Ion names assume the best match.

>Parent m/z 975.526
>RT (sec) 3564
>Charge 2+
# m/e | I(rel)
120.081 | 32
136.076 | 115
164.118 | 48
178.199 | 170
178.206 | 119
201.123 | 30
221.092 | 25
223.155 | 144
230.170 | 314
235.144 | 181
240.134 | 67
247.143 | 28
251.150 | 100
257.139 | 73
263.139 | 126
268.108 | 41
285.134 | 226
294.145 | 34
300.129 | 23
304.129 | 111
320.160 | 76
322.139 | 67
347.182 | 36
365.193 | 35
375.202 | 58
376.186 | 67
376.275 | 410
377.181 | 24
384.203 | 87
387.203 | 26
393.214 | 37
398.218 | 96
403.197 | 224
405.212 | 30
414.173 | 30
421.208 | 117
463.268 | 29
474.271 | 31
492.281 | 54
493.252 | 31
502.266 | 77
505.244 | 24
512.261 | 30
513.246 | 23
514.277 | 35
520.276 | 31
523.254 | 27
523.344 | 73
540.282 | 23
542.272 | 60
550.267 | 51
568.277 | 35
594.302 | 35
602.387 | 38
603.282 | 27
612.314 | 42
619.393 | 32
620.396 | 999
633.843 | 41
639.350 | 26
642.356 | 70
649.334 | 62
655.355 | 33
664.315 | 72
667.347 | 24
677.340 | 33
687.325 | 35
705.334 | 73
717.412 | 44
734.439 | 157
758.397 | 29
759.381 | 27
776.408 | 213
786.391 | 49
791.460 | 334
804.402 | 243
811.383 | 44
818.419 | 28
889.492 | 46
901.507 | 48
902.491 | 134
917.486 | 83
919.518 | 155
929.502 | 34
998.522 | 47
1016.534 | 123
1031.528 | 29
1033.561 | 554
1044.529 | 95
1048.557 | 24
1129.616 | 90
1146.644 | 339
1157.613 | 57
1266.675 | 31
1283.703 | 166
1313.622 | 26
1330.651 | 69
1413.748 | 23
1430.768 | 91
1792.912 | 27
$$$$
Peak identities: 376.275 (y1), 523.344 (y2), 620.396 (y3), 734.439 (y4), 791.460 (y5), 919.518 (y6), 1033.561 (y7), 1146.644 (y8), 1283.703 (y9), 642.356 (y9++), 1430.768 (y10), 263.139 (b2), 320.160 (b3), 421.208 (b4), 520.276 (b5), 667.347 (b6), 804.402 (b7), 917.486 (b8), 1031.528 (b9), 1330.651 (b12), 602.387 (y3-H2O), 717.412 (y4-NH3), 902.491 (y6-NH3), 1016.534 (y7-NH3), 1129.616 (y8-NH3), 1266.675 (y9-NH3), 633.843 (y9-NH3++), 1413.748 (y10-NH3), 403.197 (b4-H2O), 502.266 (b5-H2O), 649.334 (b6-H2O), 786.391 (b7-H2O), 1313.622 (b12-NH3), 235.144 (a2), 393.214 (a4), 492.281 (a5), 639.350 (a6), 776.408 (a7), 889.492 (a8), 201.123 (internal TV), 221.092 (internal YG), 223.155 (internal HI-CO), 247.143 (internal VF), 251.150 (internal HI), 257.139 (internal FH-CO), 285.134 (internal FH), 300.129 (internal NQG), 304.129 (internal YGT-H2O), 322.139 (internal YGT), 365.193 (internal HIN), 384.203 (internal VFH), 398.218 (internal FHI), 405.212 (internal GTVF), 414.173 (internal NQGN), 493.252 (internal HINQ), 512.261 (internal FHIN), 120.081 (imm(F)), 136.076 (imm(Y)), 230.170 (whole tag)
Best hit: VYGTVFHINQGNPFK(tmt)
Probability correct: 99%
PTMs: a TMT 6/10/11-plex tag on K15
Calculated monoisotopic mass: 1949.0362 Da
Explained intensity: 80%
Bonds covered: 13 of 14
Protein match: Glycine N-acyltransferase-like protein Keg1 (Keg1, Q9DCY0)
Species: Mus musculus
Measured neutral mass: 1949.037 Da

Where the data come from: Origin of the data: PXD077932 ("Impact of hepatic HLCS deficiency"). Sampled organism(s): Mus musculus. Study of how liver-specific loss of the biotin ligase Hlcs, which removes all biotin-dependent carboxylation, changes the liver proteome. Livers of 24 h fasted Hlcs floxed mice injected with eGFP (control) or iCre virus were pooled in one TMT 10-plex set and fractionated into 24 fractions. Sample details: run type: fraction series; material: liver; genotype: Hlcs floxed; time: 24 h fasted; tmt mix: eGFP-injected control and iCre-injected Hlcs liver knockout; fraction: 10. The peptides result from digestion with trypsin. Which instrument and fragmentation? Orbitrap Fusion Lumos and HCD.